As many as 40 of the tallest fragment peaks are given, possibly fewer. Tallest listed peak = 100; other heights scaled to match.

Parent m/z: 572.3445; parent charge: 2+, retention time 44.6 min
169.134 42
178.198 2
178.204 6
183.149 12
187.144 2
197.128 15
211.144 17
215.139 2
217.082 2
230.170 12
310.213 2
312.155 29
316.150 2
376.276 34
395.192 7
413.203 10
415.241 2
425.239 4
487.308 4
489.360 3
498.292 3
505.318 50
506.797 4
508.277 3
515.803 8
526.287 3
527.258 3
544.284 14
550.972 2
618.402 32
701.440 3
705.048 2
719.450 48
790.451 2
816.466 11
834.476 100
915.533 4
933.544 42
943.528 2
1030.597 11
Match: IPVDTLEK(+229.16)
P(correct): 0.99
Lower-ranked matches: nothing close
Mods: a TMT 6/10/11-plex tag on K8
Elemental formula: C49[13C]4H91N10[15N]O16
Monoisotopic mass: 1142.6750 Da
Mass error: -0.5 ppm
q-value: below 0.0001
Source protein: Complex I assembly factor ACAD9, mitochondrial (Acad9, Q8JZN5)
Species: Mus musculus
Precursor neutral mass: 1142.674 Da
Order not shown by the fragments: none
Ions assigned:
169.134 42 int PV-CO
178.198 2 unassigned
178.204 6 unassigned
183.149 12 a2
187.144 2 int TL-CO
197.128 15 int PV
211.144 17 b2
215.139 2 int TL
217.082 2 int DT
230.170 12 tag ion
310.213 2 b3
312.155 29 int PVD
316.150 2 int VDT
376.276 34 y1
395.192 7 unassigned
413.203 10 int PVDT
415.241 2 unassigned
425.239 4 b4
487.308 4 y2-H2O
489.360 3 unassigned
498.292 3 a5
505.318 50 y2
506.797 4 y7-H2O^2
508.277 3 b5-H2O
515.803 8 y7^2
526.287 3 b5
527.258 3 unassigned
544.284 14 unassigned
550.972 2 unassigned
618.402 32 y3
701.440 3 y4-H2O
705.048 2 unassigned
719.450 48 y4
790.451 2 unassigned
816.466 11 y5-H2O
834.476 100 y5
915.533 4 y6-H2O
933.544 42 y6
943.528 2 unassigned
1030.597 11 y7

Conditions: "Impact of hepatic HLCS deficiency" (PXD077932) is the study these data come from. The analysed material came from Mus musculus. Conditions of this sample: run type: fraction series; material: liver; genotype: Hlcs floxed; time: 24 h fasted; tmt mix: eGFP-injected control and iCre-injected Hlcs liver knockout; fraction: 20. Proteolytic enzyme: trypsin. The instrument was Orbitrap Fusion Lumos, and the fragmentation method was HCD.